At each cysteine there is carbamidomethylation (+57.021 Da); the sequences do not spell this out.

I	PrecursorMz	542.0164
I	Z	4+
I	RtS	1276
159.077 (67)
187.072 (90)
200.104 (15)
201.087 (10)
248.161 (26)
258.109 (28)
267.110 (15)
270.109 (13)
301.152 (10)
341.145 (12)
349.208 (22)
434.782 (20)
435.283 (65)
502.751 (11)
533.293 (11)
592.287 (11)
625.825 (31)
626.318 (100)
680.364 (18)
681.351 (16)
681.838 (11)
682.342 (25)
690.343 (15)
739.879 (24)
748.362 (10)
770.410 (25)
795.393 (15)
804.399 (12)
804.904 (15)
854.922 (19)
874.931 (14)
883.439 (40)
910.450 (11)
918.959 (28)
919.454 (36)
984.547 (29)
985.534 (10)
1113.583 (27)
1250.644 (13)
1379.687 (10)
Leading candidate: unassigned

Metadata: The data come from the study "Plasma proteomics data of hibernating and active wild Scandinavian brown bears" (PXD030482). Organism: Ursus arctos arctos. Plasma proteomics of wild subadult Scandinavian brown bears sampled during hibernation (winter) and in the active state (summer). Paired winter and summer samples from the same bears allow identification of proteins linked to hibernation physiology. Recorded for this sample: material: blood plasma (EDTA); extract: 50K MWCO filter permeate. Protease: trypsin. Instrument: Q Exactive HF; fragmentation: HCD.